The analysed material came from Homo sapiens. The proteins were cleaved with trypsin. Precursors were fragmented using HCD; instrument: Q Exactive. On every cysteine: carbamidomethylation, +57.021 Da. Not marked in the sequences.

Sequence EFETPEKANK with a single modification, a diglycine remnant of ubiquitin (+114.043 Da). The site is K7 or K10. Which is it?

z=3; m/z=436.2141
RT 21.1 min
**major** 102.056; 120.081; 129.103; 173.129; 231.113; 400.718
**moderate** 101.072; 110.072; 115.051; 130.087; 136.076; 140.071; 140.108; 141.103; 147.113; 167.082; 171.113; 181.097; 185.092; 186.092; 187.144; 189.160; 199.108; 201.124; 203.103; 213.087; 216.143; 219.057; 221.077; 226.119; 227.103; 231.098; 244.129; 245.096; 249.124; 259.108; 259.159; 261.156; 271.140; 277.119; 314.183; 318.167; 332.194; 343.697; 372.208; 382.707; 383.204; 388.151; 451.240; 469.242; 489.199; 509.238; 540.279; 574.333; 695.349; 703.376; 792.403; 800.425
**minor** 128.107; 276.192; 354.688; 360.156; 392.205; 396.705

The fragment evidence, y1 at 147.113 and y3 at 332.194, agrees with K7 but not with K10. The site is K7: EFETPEK[GG]ANK.

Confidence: high
Peak annotations: {"a1": 102.056, "imm(F)": 120.081, "y1-H2O": 129.103, "y1-NH3": 130.087, "y1": 147.113, "y2-NH3": 244.129, "a2": 249.124, "b2-H2O": 259.108, "y2": 261.156, "b2": 277.119, "y3-H2O": 314.183, "y3": 332.194, "b3-H2O": 388.151, "y6-NH3++": 392.205, "y6++": 400.718, "y7++": 451.240, "int(PEK[GG])": 469.242, "b4-H2O": 489.199, "int(PEK[GG]A)": 540.279, "y4": 574.333, "y5": 703.376, "y6": 800.425}